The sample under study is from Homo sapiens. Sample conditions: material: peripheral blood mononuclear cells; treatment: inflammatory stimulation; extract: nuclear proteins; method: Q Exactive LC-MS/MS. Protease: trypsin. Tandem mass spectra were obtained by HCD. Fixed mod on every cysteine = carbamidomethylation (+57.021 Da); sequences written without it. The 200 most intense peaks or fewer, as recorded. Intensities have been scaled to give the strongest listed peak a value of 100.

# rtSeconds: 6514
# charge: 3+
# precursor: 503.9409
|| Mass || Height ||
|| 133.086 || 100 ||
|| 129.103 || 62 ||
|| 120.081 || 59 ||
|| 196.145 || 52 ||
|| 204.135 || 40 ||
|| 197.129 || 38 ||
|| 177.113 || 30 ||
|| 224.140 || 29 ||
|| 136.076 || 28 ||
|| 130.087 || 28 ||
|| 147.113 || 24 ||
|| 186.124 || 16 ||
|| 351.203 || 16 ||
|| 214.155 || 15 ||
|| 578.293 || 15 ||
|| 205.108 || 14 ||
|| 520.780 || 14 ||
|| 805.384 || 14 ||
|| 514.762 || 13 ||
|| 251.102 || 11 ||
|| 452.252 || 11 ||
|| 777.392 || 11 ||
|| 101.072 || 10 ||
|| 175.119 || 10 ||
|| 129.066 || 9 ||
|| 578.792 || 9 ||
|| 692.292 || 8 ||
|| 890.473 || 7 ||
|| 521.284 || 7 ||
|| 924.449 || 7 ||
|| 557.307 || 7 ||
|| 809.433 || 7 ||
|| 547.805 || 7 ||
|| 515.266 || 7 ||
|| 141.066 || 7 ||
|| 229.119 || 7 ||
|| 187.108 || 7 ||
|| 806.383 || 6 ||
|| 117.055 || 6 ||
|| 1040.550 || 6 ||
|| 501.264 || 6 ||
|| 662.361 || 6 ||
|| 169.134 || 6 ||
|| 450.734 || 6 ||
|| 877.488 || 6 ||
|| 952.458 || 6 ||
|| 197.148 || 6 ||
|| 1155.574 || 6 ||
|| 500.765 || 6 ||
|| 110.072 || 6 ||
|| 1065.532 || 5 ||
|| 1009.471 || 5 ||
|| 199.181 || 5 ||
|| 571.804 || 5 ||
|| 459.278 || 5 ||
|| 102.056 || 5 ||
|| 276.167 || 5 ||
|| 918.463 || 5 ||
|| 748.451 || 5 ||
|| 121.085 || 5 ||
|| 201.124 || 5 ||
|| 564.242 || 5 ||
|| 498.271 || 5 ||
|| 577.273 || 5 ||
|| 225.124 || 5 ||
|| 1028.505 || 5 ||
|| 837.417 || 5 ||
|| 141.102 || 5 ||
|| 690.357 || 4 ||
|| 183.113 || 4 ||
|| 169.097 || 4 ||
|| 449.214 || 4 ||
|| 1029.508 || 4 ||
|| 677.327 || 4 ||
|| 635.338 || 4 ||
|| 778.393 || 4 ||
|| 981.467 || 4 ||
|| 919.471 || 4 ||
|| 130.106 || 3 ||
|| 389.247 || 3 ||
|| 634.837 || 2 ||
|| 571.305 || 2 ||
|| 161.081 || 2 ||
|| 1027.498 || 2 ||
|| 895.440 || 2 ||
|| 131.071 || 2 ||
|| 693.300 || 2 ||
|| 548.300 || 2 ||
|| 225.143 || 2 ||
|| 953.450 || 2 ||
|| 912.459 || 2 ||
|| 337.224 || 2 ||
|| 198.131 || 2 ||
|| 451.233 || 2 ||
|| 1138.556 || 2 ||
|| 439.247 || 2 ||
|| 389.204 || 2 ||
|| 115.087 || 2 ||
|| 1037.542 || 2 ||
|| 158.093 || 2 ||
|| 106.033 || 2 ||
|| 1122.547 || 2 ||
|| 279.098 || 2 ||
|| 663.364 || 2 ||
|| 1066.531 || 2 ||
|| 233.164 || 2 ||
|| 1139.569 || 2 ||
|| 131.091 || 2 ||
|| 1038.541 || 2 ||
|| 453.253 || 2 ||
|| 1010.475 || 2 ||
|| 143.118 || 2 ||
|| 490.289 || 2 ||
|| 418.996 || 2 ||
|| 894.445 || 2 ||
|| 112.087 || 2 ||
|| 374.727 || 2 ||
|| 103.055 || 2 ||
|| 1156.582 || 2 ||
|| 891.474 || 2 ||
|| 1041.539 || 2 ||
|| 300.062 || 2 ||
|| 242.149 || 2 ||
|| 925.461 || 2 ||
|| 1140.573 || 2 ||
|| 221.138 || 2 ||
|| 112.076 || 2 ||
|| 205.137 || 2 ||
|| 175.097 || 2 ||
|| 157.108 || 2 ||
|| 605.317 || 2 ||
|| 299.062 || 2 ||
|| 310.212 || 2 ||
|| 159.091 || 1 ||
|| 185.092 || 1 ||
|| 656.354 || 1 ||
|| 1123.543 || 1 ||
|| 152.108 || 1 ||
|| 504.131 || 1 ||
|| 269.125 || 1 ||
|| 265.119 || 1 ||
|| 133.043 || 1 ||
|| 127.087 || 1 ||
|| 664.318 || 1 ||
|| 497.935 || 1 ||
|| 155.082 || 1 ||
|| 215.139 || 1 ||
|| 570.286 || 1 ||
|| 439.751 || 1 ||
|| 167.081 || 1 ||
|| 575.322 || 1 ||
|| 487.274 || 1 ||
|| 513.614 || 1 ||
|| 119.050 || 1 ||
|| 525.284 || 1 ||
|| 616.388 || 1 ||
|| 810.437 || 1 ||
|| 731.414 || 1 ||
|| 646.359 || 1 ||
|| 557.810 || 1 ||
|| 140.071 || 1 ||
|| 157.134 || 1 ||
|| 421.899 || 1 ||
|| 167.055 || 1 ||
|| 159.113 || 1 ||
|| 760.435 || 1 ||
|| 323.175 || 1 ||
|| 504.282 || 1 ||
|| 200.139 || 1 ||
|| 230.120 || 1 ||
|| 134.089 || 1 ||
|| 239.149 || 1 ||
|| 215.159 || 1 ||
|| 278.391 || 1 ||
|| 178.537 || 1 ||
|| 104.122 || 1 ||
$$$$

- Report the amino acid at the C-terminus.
  Lysine (K)

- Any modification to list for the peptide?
  None to report.

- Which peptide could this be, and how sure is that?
  * QLIDYERQLFGK: 99%

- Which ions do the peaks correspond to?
  a1: 101.07
E immonium: 102.06
R-NH3 immonium: 112.09
F immonium: 120.08
F immonium 13C: 121.09
y1-H2O: 129.10
y1-NH3: 130.09
y1-H2O 13C: 130.11
y1-NH3 13C: 131.09
Y immonium: 136.08
y1: 147.11
y2-H2O: 186.12
y2-NH3: 187.11
y2: 204.14
y2 13C: 205.14
a2: 214.16
a2 13C: 215.16
b2-H2O: 224.14
b2-NH3: 225.12
b2-H2O 13C: 225.14
b2: 242.15
b3-H2O: 337.22
y3: 351.20
y6++: 374.73
y7++: 439.25
y7++ 13C: 439.75
internal YER: 449.21
b7-H2O++: 450.73
b7-H2O++ 13C: 451.23
b4-H2O: 452.25
b4-H2O 13C: 453.25
precursor-H2O+++: 497.94
precursor-NH3+++: 498.27
b8-H2O++: 514.76
b8-H2O++ 13C: 515.27
y8++: 520.78
y8++ 13C: 521.28
internal DYER: 564.24
b9-H2O++: 571.31
y5-NH3: 575.32
internal YERQ: 577.27
y9++: 578.29
y9++ 13C: 578.79
y10++: 634.84
y6-NH3: 731.41
y6: 748.45
y7: 877.49
a7: 890.47
a7 13C: 891.47
b7: 918.46
b7 13C: 919.47
b8-H2O: 1028.51
b8-H2O 13C: 1029.51
y8: 1040.55
y9-NH3: 1138.56
y9-NH3 13C: 1139.57
y9-NH3 13C2: 1140.57
y9: 1155.57
y9 13C: 1156.58

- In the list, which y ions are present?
  y1, y2, y3, y6, y7, y8, y9 and y10.